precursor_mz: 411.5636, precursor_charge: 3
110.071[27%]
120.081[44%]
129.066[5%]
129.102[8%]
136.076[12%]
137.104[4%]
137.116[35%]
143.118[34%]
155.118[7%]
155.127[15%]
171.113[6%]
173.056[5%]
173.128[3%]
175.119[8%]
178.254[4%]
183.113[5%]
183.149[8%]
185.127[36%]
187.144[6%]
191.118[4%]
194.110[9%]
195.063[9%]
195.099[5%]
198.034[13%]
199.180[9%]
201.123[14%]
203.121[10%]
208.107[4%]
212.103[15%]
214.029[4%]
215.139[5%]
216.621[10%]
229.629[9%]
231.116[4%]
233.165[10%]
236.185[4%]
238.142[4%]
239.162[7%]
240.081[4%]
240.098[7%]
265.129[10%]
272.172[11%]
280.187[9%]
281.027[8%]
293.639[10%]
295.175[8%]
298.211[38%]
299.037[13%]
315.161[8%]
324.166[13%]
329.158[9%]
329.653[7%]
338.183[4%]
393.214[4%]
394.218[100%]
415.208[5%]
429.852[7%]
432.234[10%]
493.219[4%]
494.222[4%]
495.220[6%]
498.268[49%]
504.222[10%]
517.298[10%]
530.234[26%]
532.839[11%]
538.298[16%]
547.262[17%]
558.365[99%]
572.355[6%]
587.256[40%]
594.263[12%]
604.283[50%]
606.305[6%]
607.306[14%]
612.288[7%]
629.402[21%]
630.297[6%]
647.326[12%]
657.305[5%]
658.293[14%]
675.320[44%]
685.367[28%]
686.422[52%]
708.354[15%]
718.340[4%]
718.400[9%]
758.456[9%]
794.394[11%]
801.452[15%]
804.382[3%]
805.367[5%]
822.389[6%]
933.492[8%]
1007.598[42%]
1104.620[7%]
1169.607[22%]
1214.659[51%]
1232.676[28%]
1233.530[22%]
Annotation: imm H = 110.071, imm F = 120.081, internal GA = 129.066, internal DG = 173.056, y1 = 185.127, b3-NH3 2+ = 208.107, b3 2+ = 216.621, b4-H2O 2+ = 265.129, b5-H2O 2+ = 293.639, b2 = 295.175, y2 = 298.211, b6-H2O 2+ = 329.158, b6-NH3 2+ = 329.653, b3-NH3 = 415.208, b3 = 432.234, b4-NH3 = 530.234, b4 = 547.262, y4 = 558.365, b5-NH3 = 587.256, b5 = 604.283, y5 = 629.402, a6 = 647.326, b6-H2O = 657.305, b6-NH3 = 658.293, b6 = 675.320, y6 = 686.422, a7 = 794.394, y7 = 801.452, b7-H2O = 804.382, b7-NH3 = 805.367, b7 = 822.389, y9 = 1104.620, precursor = 1232.676
Peptide: QR[Label:13C(6)15N(4)]HDGAFLIR[Label:13C(6)15N(4)]
Confidence: high
Also possible: none in contention
Modifications: a heavy SILAC label on R2 and a heavy SILAC label on R10 | Calculated monoisotopic mass: 1231.6689 Da | Intensity explained: 45% | Bonds covered: 9 of 9 | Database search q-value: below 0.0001 | Protein: Growth factor receptor-bound protein 2 (GRB2, P62993) | Protein positions: 77-86 | Organism: Homo sapiens | Neutral mass: 1231.669 Da

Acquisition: Biological source: Homo sapiens. Digestion was done with trypsin. Instrument used: Orbitrap Fusion Lumos. Charge deconvolution was applied to those fragments whose charge was readable.